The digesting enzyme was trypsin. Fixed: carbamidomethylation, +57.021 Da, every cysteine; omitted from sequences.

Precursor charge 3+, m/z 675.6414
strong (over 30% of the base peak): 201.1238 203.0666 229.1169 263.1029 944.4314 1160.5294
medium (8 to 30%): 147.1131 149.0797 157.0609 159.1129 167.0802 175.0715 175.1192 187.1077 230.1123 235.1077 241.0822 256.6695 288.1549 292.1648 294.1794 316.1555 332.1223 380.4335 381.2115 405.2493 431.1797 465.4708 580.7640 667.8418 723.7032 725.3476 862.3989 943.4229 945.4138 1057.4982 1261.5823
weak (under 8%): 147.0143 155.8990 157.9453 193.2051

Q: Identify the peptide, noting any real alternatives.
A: SDIDFSVTPSNHNTESFK, probability 90%

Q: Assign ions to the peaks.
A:
147.1131	y1
294.1794	y2
381.2115	y3
725.3476	y6
862.3989	y7
1160.5294	y10
580.7640	y10^2
1261.5823	y11
203.0666	b2
316.1555	b3
431.1797	b4
944.4314	b9-H2O
175.0715	a2
288.1549	a3
159.1129	int. SV-CO
187.1077	int. SV
201.1238	int. VT
229.1169	int. DI
235.1077	int. FS
263.1029	int. DF